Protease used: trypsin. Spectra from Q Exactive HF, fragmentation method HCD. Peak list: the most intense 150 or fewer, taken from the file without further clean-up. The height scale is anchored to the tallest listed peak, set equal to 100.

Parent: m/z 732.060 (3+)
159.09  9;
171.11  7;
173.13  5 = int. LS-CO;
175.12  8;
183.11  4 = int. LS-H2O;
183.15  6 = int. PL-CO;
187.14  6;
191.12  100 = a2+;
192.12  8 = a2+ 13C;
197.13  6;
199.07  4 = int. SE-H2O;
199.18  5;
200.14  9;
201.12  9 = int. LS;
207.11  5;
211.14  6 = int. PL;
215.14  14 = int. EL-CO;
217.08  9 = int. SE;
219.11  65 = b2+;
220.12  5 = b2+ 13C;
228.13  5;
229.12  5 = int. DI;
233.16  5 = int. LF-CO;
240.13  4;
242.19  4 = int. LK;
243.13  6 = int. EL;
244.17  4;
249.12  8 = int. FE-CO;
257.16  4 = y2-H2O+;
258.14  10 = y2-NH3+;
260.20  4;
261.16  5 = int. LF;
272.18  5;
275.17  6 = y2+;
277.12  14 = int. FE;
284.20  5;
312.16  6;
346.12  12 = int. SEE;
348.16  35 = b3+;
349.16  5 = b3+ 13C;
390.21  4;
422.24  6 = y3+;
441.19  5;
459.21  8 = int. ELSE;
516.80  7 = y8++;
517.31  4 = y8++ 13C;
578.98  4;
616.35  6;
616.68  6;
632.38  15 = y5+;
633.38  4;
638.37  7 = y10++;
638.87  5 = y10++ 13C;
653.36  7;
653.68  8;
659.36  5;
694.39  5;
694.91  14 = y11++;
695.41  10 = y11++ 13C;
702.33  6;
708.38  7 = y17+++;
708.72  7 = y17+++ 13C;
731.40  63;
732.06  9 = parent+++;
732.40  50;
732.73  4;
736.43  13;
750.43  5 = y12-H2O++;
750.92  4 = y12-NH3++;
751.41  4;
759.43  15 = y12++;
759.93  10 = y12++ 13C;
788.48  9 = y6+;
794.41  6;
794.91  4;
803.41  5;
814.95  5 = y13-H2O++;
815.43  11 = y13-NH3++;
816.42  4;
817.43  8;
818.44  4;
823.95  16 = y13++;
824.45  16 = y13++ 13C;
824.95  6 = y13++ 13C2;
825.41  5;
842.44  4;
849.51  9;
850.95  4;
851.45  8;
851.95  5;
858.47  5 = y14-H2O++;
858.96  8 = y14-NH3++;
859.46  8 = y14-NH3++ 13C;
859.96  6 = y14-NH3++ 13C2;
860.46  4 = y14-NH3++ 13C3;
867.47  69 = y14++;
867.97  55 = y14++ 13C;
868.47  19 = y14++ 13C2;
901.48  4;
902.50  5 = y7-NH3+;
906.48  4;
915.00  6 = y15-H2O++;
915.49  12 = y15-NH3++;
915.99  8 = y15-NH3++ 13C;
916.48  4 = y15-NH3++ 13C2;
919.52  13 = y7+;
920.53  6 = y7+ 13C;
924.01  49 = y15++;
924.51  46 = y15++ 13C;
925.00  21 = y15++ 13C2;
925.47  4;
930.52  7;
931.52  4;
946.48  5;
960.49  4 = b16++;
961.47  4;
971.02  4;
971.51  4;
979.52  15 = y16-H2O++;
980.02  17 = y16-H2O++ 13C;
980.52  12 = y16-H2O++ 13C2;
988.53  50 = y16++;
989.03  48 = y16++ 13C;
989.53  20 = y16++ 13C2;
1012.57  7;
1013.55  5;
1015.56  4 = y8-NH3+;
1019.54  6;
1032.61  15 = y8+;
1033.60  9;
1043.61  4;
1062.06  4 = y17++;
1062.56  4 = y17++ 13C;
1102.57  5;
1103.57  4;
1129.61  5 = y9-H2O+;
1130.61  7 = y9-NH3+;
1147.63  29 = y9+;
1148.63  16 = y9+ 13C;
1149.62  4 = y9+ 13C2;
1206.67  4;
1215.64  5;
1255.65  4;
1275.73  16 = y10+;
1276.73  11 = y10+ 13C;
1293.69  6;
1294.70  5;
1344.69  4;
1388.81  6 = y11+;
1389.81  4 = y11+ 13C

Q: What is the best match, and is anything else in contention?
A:
#1 AFELSEELKDIMRPLFQK: 99%